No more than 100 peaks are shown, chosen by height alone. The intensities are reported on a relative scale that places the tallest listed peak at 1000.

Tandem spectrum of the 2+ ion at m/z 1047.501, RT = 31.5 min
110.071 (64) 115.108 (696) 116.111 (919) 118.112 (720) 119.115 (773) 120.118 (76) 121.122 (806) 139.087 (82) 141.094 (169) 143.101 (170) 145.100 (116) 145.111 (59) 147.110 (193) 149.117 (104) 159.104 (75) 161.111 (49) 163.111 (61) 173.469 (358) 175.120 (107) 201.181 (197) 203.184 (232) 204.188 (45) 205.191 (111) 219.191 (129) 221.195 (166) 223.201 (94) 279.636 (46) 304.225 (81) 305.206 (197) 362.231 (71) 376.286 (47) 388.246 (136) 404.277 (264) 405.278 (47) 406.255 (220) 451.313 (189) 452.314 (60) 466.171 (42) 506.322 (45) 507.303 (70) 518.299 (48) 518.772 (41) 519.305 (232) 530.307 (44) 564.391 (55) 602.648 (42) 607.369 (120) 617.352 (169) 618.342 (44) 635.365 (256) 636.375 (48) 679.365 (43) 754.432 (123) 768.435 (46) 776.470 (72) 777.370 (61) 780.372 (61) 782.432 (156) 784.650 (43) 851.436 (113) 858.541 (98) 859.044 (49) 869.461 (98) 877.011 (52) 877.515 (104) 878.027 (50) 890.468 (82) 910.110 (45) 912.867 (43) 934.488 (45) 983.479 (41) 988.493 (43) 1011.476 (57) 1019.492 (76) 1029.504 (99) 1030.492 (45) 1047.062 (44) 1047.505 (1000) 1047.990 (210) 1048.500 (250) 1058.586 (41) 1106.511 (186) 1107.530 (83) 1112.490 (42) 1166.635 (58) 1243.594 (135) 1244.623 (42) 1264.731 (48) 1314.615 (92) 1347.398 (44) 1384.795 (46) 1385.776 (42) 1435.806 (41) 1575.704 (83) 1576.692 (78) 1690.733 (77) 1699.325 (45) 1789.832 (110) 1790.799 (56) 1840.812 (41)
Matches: {"[+304.2054]-VDC[+57.0215]TAHSELC[+57.0215]SAQGVR": "confident"}
Elemental formula: C77[13C]7H140N27[15N]O30S2 | Explained intensity: 49% | Backbone bonds with an ion: 10 of 15 | Observed mass: 2092.987 Da
Assignments: Imm-H at 110.071; reporter at 115.108; reporter at 116.111; reporter at 118.112; reporter at 119.115; reporter at 120.118; reporter at 121.122; y1 at 175.120; a1 at 376.286; b1 at 404.277; b1 M+1 at 405.278; b2 at 519.305; y5 at 530.307; y7 at 777.370; b4 at 780.372; b5 at 851.436; y8 at 890.468; b6 at 988.493; y9 at 1019.492; prec 2+ at 1047.505; y10 at 1106.511; y11 at 1243.594; y12 at 1314.615; y14 at 1575.704; y15 at 1690.733

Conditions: Species: Sus scrofa domesticus. Sample conditions: run type: fraction series; strain: Duroc x Landrace x Large White crossbred; material: longissimus dorsi skeletal muscle; multiplexed diets: control (1.31% lysine), lysine deficiency (0.83% lysine), lysine rescue, pooled reference; fraction: 10. The sample was digested using trypsin. Instrument: Orbitrap Fusion; fragmentation: HCD.